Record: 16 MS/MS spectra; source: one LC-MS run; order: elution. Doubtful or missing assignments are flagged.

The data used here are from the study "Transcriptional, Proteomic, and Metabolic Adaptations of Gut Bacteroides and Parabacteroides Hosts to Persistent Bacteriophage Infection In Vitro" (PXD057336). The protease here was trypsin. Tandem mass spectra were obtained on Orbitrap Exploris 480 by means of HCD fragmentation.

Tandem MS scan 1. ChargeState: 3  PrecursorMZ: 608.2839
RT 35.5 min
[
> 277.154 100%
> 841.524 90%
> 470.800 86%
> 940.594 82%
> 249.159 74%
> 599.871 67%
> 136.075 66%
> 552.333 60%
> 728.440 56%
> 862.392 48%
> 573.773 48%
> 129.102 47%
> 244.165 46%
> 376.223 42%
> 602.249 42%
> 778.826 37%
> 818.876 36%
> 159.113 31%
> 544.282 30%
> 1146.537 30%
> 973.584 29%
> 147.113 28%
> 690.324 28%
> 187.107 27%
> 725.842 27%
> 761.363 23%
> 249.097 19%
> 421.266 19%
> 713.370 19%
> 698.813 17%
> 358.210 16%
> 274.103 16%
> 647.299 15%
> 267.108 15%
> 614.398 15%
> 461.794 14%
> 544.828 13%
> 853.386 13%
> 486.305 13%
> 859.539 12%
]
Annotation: y1 147.11; y12²⁺ 690.32; y13²⁺ 725.84; y14²⁺ 761.36; y15²⁺ 818.88; y16²⁺ 862.39; b2 187.11; y1-H2O 129.10; y10-H2O 1146.54; y10-H2O²⁺ 573.77; y16-H2O²⁺ 853.39; a2 159.11; int. SDA 274.10
Best match: VSDAASQW(+15.99)EVKDGSAEK
Confidence: very weak, 35%
Runners-up: other, moderate, 65%

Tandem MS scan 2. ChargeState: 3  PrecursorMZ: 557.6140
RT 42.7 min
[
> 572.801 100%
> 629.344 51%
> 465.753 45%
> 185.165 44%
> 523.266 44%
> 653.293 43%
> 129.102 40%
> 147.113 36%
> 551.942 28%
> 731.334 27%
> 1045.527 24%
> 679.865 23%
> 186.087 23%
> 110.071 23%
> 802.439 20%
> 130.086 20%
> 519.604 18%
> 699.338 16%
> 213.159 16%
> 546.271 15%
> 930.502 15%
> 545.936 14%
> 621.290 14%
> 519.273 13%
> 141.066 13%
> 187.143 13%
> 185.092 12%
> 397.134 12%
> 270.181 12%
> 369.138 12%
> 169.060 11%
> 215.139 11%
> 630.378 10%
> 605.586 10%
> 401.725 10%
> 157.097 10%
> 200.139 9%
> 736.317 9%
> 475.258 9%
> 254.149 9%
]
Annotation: y1 147.11; y7 802.44; y7²⁺ 401.73; y9 930.50; y9²⁺ 465.75; y15³⁺ 519.27; y1-H2O 129.10; y1-NH3 130.09; b4-H2O 397.13; prec-NH3³⁺ 551.94; int. GAG 186.09; y15³⁺ isotope 519.60
Best match: DN(-17.03)TTIVNGAGDKQNIK
Confidence: very weak, 35%
Runners-up: other, moderate, 65%

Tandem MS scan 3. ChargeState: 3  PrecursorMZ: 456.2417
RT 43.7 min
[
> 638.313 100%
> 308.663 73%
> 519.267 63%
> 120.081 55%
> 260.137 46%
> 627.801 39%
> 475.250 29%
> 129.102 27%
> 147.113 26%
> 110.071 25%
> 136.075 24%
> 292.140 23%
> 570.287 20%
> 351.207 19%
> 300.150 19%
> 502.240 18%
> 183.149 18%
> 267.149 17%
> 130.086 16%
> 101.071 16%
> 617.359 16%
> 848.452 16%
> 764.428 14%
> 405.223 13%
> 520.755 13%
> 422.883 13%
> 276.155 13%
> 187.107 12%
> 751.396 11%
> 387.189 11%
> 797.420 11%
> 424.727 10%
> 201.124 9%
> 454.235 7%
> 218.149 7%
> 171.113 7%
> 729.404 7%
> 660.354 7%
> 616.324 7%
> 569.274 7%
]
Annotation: y1 147.11; y2 276.16; y4 475.25; y5 638.31; y6 751.40; y7 848.45; y7²⁺ 424.73; b3 292.14; b4 405.22; b5 519.27; b5²⁺ 260.14; b6 616.32; b6²⁺ 308.66; b7 729.40; y1-H2O 129.10; y1-NH3 130.09; y3-NH3 387.19; b5-NH3 502.24; b6-NH3²⁺ 300.15; imm. Q 101.07; imm. H 110.07; imm. Y 136.08
Best match: PGHINPLYAQEK
Confidence: very strong, 99%
PTMs: none
Formula: C62H95N17O18
Calculated monoisotopic mass: 1365.7041 Da

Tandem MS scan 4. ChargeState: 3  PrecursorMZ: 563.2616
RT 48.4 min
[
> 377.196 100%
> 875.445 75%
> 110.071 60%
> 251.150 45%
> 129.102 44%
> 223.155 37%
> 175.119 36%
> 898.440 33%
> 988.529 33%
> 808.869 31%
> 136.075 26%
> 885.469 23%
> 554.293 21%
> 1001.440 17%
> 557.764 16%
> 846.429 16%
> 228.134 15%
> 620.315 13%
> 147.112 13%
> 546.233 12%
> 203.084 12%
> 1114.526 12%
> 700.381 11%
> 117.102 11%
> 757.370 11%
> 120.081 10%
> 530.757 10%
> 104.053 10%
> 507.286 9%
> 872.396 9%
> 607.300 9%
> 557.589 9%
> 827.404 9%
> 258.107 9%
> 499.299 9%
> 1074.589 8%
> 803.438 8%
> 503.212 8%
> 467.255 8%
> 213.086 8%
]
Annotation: y1 175.12; y5 620.32; y6 757.37; y7 872.40; y8 1001.44; y9 1114.53; y9²⁺ 557.76; y10²⁺ 607.30; y13²⁺ 808.87; prec-NH3³⁺ 557.59; int. Q(-17.03)EYV 503.21; imm. H 110.07; imm. Y 136.08
Best match: AQ(-17.03)EYVIEDHGQYPR
Confidence: moderate, 70%
Runners-up: other, very weak, 30%

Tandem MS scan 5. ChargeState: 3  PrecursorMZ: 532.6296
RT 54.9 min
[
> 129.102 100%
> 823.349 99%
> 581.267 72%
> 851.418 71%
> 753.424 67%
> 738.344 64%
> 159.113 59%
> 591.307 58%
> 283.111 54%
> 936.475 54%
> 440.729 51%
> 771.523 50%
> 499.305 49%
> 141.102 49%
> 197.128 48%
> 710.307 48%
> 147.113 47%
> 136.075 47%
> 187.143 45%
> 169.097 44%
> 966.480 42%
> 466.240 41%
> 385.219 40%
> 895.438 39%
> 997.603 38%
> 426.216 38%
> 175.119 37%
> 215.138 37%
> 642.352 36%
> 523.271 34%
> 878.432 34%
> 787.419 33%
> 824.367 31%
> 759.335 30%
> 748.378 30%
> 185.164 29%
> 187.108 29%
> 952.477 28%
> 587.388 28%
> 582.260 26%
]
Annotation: y1 147.11; y5 587.39; y9 997.60; y9²⁺ 499.31; y12²⁺ 642.35; y1-H2O 129.10; b6-H2O 581.27
Best match: QALN(+0.98)GNPEALVNVKK
Confidence: weak, 55%
Runners-up: QALNGN(+0.98)PEALVNVKK, very weak, 30%
Too few site-determining ions to place the modification firmly.

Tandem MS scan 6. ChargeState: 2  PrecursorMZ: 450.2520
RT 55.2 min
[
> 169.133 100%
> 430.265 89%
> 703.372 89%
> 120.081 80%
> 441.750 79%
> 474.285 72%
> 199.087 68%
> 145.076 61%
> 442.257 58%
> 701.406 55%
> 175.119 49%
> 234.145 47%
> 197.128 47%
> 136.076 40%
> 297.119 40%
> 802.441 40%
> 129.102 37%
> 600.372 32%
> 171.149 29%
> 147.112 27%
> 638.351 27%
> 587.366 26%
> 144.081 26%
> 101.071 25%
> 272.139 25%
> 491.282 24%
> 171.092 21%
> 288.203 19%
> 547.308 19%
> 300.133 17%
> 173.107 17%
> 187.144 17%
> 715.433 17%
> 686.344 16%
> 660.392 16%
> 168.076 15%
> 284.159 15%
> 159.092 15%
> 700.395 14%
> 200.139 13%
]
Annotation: y1 175.12; y6 703.37; y7 802.44; b2 197.13; b6 638.35; y6-NH3 686.34; a2 169.13
Best match: PVNDVISR
Confidence: very strong, 98%
PTMs: none
Formula: C38H66N12O13
Calculated monoisotopic mass: 898.4872 Da

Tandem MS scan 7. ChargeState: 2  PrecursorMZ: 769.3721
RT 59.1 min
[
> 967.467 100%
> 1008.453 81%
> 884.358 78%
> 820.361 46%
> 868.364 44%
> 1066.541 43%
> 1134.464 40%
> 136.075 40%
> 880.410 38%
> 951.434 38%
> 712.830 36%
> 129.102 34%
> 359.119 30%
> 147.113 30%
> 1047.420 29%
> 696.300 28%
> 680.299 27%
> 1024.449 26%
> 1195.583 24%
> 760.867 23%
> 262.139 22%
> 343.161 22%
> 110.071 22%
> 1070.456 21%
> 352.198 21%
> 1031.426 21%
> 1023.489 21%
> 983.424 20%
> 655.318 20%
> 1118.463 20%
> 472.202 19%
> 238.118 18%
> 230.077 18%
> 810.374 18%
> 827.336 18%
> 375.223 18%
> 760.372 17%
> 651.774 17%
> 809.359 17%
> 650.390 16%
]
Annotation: y1 147.11; y2 262.14; y3 375.22; y5 650.39; y8 967.47; y9 1066.54; y10 1195.58; y11²⁺ 655.32; y12²⁺ 712.83; b3 343.16; b4 472.20; y1-H2O 129.10; prec-H2O²⁺ 760.37; int. N(+0.98)NE 359.12; prec-H2O²⁺ isotope 760.87
Best match: LN(+0.98)NEVSDDFKLDK
Confidence: very strong, 98%
PTMs: deamidation on N2
Formula: C66H104N16O26
Calculated monoisotopic mass: 1536.7308 Da

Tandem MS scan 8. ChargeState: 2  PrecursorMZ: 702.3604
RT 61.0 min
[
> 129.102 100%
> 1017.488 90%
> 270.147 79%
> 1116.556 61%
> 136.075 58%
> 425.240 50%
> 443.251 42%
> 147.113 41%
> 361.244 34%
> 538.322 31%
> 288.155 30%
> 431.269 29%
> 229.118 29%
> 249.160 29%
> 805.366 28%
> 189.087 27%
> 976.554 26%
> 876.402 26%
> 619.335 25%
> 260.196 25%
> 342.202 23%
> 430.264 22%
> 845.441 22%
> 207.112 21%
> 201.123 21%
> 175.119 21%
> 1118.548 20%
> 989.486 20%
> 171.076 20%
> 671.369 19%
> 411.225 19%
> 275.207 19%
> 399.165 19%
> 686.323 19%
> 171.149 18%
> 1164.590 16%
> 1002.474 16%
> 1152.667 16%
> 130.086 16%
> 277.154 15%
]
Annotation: y1 147.11; y3 411.23; y7 845.44; y9 1017.49; y10 1116.56; b2 189.09; b3 288.16; y1-H2O 129.10; y1-NH3 130.09; b2-H2O 171.08; b3-H2O 270.15; imm. Y 136.08
Best match: STVVGDYGTITYK
Confidence: very strong, 99%
PTMs: none
Formula: C63H98N14O22
Calculated monoisotopic mass: 1402.6980 Da

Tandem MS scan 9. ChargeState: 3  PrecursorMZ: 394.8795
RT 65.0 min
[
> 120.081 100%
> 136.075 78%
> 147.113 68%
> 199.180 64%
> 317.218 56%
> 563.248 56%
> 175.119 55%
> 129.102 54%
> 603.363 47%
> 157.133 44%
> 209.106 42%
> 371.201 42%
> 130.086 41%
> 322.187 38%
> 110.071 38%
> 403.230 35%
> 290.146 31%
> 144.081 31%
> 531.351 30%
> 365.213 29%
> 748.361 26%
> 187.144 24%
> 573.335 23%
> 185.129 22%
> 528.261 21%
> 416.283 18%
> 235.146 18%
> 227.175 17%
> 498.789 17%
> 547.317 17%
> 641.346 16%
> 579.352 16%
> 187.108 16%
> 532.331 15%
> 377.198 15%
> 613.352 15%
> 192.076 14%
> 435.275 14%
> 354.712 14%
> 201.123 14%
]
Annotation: y1 175.12; y2 290.15; y3 403.23; y6 748.36; y9³⁺ 371.20; b2 209.11; b3 322.19; b4 435.28; imm. H 110.07; imm. F 120.08
Best match: AHLLFT(-18.01)DLDR
Confidence: strong, 90%
PTMs: dehydration on T6
Formula: C54H83N15O15
Calculated monoisotopic mass: 1181.6193 Da

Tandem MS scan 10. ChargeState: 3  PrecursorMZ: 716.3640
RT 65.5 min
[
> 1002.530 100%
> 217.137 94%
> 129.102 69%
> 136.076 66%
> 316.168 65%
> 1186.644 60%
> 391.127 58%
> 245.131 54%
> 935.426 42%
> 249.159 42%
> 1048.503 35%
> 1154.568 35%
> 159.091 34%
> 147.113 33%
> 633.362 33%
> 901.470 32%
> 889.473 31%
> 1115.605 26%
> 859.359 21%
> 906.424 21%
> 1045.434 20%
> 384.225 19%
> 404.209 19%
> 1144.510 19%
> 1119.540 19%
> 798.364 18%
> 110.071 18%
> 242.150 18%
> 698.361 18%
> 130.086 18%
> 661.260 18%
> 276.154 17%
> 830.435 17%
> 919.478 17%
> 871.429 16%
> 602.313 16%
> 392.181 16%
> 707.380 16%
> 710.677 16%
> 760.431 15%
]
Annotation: y6 760.43; y7 889.47; b5 661.26; b7 859.36; b8 1045.43; b9 1144.51; imm. W 159.09
Best match: MREEDPTWVIEQSKELR via the M+1 peak
Confidence: strong, 90%
PTMs: none
Formula: C92H148N26O31S
Calculated monoisotopic mass: 2145.0525 Da

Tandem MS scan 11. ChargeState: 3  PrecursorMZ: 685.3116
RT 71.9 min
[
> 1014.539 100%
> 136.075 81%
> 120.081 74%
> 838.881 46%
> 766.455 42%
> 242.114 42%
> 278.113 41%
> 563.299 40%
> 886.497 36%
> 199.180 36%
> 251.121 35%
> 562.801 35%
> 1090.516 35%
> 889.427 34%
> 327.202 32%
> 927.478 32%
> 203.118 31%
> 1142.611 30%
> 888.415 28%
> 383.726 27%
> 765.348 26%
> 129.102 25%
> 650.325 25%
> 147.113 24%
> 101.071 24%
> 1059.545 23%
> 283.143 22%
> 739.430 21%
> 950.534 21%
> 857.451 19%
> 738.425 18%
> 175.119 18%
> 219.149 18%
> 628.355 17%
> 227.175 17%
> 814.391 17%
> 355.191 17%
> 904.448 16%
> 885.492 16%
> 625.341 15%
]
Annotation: y1 147.11; y13²⁺ 765.35; y14²⁺ 838.88; y15²⁺ 888.42; b2 278.11; y1-H2O 129.10; imm. F 120.08; imm. Y 136.08
Best match: YNVFTDDRFSDATC(+57.02)TLK via the M+1 peak
Confidence: moderate, 80%
Runners-up: other, very weak, 20%

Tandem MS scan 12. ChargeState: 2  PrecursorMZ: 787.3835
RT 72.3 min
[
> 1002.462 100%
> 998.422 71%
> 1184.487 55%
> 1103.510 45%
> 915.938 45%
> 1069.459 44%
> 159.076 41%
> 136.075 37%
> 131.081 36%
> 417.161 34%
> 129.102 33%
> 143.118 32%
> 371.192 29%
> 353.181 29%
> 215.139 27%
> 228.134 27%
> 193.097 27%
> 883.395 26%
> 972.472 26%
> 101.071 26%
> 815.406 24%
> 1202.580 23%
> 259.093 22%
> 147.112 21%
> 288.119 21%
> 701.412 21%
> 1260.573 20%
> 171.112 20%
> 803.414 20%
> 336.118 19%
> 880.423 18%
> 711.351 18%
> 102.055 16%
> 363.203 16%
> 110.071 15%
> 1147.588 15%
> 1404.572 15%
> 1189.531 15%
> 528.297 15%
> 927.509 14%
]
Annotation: y10 1002.46; y11 1103.51; y12 1202.58; b3 371.19; b3-H2O 353.18; a1 102.06; a2 215.14; imm. Q 101.07
Best match: ELQVTPADAFGGPDR via the M+1 peak
Confidence: weak, 60%
Runners-up: other, weak, 40%

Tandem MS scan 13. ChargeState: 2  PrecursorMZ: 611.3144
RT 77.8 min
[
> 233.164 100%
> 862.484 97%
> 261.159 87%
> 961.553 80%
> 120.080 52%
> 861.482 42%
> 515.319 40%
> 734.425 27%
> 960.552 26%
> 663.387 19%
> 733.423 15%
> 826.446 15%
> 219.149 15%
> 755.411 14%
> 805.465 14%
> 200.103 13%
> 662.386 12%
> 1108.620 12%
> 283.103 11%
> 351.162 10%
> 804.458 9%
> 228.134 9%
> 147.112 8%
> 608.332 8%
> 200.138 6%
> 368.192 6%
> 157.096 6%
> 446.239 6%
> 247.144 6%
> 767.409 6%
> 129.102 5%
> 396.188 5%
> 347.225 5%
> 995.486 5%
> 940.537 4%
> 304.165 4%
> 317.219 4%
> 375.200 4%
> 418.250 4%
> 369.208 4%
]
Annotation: y1 147.11; y3 317.22; y7 755.41; y8 826.45; b3 283.10; b4 396.19; y1-H2O 129.10; y7-H2O²⁺ 369.21; a4 368.19; imm. F 120.08
Best match: GN(-17.03)QLAFGSFGIK
Confidence: very weak, 25%
Runners-up: GNQ(-17.03)LAFGSFGIK, very weak, 15%; other, weak, 60%
Too few site-determining ions to place the modification firmly.

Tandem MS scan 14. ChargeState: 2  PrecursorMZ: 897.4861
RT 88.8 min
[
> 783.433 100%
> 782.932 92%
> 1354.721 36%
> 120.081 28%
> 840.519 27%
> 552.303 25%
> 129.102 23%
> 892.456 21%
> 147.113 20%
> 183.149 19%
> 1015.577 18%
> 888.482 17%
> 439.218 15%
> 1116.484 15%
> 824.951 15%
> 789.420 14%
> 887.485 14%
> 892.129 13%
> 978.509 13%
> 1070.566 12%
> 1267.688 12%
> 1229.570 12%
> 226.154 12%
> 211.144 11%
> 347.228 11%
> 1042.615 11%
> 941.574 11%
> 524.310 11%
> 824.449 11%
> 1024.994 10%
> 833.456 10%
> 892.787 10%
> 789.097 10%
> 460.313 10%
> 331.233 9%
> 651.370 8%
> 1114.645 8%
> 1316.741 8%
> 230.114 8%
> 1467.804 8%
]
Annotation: y1 147.11; y3 331.23; y8 840.52; y9 941.57; y10 1042.62; y13 1267.69; y14 1354.72; y15 1467.80; y16²⁺ 782.93; y17²⁺ 833.46; b3 230.11; y1-H2O 129.10; y17-H2O²⁺ 824.45; y17-NH3²⁺ 824.95; prec-H2O²⁺ 888.48; y16²⁺ isotope 783.43
Best match: AGTPLSD(-18.01)GATTPADILAIK
Confidence: moderate, 80%
Runners-up: other, very weak, 20%

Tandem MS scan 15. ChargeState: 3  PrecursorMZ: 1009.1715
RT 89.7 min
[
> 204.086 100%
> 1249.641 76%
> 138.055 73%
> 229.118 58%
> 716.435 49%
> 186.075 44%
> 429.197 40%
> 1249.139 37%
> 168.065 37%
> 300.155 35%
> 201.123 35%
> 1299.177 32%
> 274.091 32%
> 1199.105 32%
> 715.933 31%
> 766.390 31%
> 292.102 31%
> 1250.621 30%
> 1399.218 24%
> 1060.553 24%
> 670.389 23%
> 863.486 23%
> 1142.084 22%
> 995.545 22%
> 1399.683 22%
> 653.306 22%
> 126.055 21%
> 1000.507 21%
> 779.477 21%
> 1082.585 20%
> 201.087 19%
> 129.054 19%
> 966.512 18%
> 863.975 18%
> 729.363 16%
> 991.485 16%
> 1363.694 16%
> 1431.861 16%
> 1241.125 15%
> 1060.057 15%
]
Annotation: y6 670.39; y9 995.55; y10 1082.59; y19²⁺ 1060.55; y20²⁺ 1142.08; y21²⁺ 1199.11; y22²⁺ 1249.64; y23²⁺ 1299.18; y24²⁺ 1363.69; y25²⁺ 1399.22; b2 229.12; b3 300.16; b4 429.20; y22-NH3²⁺ 1241.13; a2 201.12
Best match: VEAEVTNYN(+0.98)QMVLNHSISPLDNPAQIK
Confidence: weak, 40%
Runners-up: VEAEVTNYNQMVLN(+0.98)HSISPLDNPAQIK, weak, 40%; VEAEVTNYNQ(+0.98)MVLNHSISPLDNPAQIK, very weak, 5%; other, very weak, 15%
Too few site-determining ions to place the modification firmly.

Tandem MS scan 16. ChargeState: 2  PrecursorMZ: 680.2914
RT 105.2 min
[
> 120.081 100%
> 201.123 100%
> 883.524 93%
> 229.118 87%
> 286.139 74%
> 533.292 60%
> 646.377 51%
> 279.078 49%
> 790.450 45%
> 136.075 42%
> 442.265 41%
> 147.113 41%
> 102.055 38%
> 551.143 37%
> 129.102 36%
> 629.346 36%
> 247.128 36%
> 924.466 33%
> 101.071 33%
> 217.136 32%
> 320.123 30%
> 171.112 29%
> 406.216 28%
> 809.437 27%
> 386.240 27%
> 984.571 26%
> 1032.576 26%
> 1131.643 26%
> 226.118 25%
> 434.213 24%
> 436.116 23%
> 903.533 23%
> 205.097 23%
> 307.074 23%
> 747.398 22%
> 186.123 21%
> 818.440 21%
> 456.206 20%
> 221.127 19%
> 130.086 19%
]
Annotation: y1 147.11; y5 533.29; y6 646.38; y7 809.44; y8 924.47; b2 307.07; b3 436.12; b4 551.14; y1-H2O 129.10; y1-NH3 130.09; y2-NH3 201.12; y6-NH3 629.35; a2 279.08; imm. E 102.06; imm. Y 136.08
Best match: C(+39.99)YEDYISDLAK
Confidence: moderate, 75%
Runners-up: other, very weak, 25%